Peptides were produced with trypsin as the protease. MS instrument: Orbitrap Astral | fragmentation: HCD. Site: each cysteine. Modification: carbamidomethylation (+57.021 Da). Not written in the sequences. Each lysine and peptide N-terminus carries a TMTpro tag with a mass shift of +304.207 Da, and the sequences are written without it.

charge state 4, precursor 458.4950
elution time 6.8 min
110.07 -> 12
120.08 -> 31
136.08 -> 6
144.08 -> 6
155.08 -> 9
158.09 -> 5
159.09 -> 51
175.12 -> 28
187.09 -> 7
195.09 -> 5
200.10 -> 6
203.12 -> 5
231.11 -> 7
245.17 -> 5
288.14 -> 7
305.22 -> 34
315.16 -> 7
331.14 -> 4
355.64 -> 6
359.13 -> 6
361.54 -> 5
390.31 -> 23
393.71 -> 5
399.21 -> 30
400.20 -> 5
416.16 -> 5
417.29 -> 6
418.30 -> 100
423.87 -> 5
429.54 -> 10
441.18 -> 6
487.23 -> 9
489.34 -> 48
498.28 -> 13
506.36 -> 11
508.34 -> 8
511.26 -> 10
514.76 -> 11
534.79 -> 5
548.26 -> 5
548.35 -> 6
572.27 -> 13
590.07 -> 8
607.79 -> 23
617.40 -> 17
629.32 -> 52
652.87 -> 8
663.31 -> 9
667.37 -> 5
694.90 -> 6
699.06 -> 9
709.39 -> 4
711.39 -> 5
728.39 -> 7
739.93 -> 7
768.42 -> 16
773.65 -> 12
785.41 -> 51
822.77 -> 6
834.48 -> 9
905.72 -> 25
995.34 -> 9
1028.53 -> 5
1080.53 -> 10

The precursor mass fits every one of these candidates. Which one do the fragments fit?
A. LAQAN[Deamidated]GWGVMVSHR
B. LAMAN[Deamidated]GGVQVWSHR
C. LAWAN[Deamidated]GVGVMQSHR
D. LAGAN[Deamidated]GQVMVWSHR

A, peptide LAQAN[Deamidated]GWGVMVSHR. b and y ions with a match: 13 for A, 4 for B, 4 for C and 6 for D.

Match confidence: 99%
Ion assignments:
ion	m/z
y1 +R	175.12
y3 +SH	399.21
y4 +V	498.28
y5 +M	629.32
y5²⁺	315.16
y6 +V	728.39
y7 +G	785.41
y9²⁺ +GW	514.76
y10²⁺ +N[Deamidated]	572.27
y11²⁺ +A	607.79
b1 +L	418.30
b2 +A	489.34
b3 +Q	617.40
y1-NH3	158.09
y12-NH3²⁺	663.31
a1	390.31
internal AQ	200.10
internal VM-CO	203.12
internal VM	231.11
internal GVM	288.14
internal N[Deamidated]GW	359.13
internal GWGV	400.20
internal N[Deamidated]GWG	416.16
imm. H	110.07
imm. W	159.09
tag ion	305.22